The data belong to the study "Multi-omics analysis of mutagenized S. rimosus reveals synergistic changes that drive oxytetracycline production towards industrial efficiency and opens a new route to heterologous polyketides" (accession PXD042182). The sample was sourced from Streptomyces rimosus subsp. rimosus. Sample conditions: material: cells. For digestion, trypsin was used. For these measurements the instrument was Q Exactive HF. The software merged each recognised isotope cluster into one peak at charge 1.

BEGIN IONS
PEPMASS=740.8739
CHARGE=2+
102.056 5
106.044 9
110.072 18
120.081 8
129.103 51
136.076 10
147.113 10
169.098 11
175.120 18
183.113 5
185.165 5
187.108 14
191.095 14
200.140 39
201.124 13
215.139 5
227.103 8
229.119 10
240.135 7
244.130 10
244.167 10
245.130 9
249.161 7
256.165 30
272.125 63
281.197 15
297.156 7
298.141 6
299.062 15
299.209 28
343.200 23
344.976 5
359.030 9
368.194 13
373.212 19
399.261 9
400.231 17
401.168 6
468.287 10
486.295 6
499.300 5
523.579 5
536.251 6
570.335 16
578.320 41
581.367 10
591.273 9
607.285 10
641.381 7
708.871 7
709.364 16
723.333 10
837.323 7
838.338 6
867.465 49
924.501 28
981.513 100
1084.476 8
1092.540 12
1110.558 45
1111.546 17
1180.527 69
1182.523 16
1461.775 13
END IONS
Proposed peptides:
1) VGDVEGGPEAAVRPAG	confident
Mods: none
Calculated monoisotopic mass: 1479.7318 Da
Explained intensity: 39%
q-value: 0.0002
Protein: Alkaline phosphatase synthesis transcriptional regulatory protein PhoP (phoP1, A0ABY3YYT8)
Taxon: Streptomyces rimosus
Precursor neutral mass: 1479.733 Da
Peak assignments:
mz,ion
981.513,y11+
272.125,b3+
129.103,a2+
867.465,y9+
1110.558,y12+
924.501,y10+
400.231,y4+
570.335,y6+
1092.540,y12-H2O+
244.130,y3+
641.381,y7+
298.141,PEA internal
401.168,GDVE internal
102.056,imm. E
499.300,y5+